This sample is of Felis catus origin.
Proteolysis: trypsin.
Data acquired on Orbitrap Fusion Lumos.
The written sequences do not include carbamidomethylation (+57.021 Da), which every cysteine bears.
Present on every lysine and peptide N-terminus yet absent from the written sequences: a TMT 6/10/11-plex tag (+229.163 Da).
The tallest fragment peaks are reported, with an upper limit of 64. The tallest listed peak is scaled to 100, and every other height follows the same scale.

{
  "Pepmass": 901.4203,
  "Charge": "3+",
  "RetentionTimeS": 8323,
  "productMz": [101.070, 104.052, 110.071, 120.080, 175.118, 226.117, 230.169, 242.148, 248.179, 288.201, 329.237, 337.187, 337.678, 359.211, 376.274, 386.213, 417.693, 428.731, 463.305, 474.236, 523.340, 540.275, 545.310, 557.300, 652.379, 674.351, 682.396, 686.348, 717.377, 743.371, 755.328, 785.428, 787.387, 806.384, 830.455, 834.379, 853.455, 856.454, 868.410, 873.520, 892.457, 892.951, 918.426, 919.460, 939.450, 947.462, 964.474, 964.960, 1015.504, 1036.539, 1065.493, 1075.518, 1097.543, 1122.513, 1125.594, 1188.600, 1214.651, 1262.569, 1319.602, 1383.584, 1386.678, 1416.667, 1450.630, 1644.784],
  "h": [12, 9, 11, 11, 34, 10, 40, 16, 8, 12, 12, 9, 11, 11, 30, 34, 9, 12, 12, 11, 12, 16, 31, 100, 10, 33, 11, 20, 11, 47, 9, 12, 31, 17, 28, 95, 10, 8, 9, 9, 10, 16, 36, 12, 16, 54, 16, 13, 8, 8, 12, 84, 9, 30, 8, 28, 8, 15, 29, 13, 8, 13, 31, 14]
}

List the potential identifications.
VTDECIQIMGGM(+15.99)GFMTEPGVER - 0.95

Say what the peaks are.
101.070 Imm-Q, 104.052 Imm-M, 120.080 Imm-F, 175.118 y1, 230.169 whole tag, 242.148 IQ internal, 329.237 b1, 540.275 y5-NH3, 545.310 b3, 557.300 y5, 674.351 b4, 686.348 y6, 787.387 y7, 806.384 a5, 834.379 b5, 918.426 y8, 947.462 b6, 1065.493 y9, 1075.518 b7, 1122.513 y10, 1188.600 b8, 1262.569 y12-CH4SO, 1319.602 y13-CH4SO, 1383.584 y13, 1416.667 b11-NH3, 1450.630 y14-CH4SO